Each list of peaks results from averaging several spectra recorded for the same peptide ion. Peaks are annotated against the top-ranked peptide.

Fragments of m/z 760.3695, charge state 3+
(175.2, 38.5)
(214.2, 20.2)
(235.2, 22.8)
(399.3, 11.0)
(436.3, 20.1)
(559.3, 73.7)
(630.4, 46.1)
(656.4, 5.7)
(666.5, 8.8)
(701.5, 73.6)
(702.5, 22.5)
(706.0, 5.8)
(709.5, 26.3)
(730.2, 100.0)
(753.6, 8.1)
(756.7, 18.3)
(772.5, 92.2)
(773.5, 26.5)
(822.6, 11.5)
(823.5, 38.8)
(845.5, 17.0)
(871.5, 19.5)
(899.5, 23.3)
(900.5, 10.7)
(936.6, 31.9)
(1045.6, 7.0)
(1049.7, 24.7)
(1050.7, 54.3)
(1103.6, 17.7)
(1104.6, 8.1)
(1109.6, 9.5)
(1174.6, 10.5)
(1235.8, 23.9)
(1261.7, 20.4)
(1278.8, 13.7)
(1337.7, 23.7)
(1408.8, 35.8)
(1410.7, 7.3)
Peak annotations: 175.2 y1 +R; 559.3 y5; 630.4 y6 +A; 701.5 y7 +A; 772.5 y8 +A; 871.5 y9 +V; 436.3 y9(2+); 235.2 b2 +SF; 656.4 b5 +EEY; 899.5 b7 +SR; 1109.6 b9 +PL; 1337.7 b11 +LD; 1408.8 b12 +A; 702.5 y7+i; 773.5 y8+i; 900.5 b7+i
Candidates:
1. SFEEYSRPLLDAVAAAPDGDR | firm
PTMs: none
Theoretical neutral mass: 2278.0866 Da
Intensity explained: 53%
Backbone bonds with an ion: 11 of 20

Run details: The specimen is from Zea mays. Fragmentation = HCD. Fragment masses are of low resolution, good to about 0.5 m/z.